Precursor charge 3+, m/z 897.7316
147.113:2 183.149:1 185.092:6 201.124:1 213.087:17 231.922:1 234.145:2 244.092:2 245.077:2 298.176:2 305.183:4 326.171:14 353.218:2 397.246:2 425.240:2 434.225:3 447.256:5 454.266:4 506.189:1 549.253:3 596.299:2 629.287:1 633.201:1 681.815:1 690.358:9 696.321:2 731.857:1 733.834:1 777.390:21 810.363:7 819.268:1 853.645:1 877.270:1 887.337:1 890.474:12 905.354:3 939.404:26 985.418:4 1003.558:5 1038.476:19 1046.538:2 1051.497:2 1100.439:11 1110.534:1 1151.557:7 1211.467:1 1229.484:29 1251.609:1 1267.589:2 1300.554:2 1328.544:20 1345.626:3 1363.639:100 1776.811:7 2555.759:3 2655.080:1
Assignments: 147.113 [y1] | 234.145 [y2] | 305.183 [y3] | 434.225 [y4] | 549.253 [y5] | 696.321 [y6] | 810.363 [y7] | 939.404 [y8] | 1038.476 [y9] | 1151.557 [y10] | 1363.639 [y12] | 731.857 [y13^2] | 353.218 [b4] | 454.266 [b5] | 985.418 [b10] | 1100.439 [b11] | 1229.484 [b12] | 1328.544 [b13] | 1345.626 [y12-H2O] | 1211.467 [b12-H2O] | 1300.554 [a13] | 185.092 [internal PD-CO] | 213.087 [internal PD] | 244.092 [internal EN] | 245.077 [internal ED] | 326.171 [internal EVP] | 425.240 [internal VPDL] | 506.189 [internal ENFD]
Assignment: APLATGEDDDDEVPDLVENFDEASK, probability 99%
Mods: none | Molecular formula: C113H171N27O49 | Theoretical neutral mass: 2690.1719 Da | Mass error: +0.4 ppm | Bonds covered: 16 of 24 | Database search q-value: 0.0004 | Protein: Transcription factor BTF3 (Btf3, Q64152) | Neutral mass: 2690.173 Da | Order not fixed by the main ion series: A1-A4, G6-D10, P14-D15

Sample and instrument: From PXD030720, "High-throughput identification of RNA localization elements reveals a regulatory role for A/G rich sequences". Sample source (organism): Mus musculus. Conditions of this sample: material: RNA pull-down eluate from differentiated neuronal cell lysate; extract: desthiobiotinylated RNA affinity purification. Peptides were generated by digestion with trypsin. Spectrometer: Q Exactive HF. Multiply charged fragments may be listed at their singly charged m/z, since the data were charge-deconvoluted.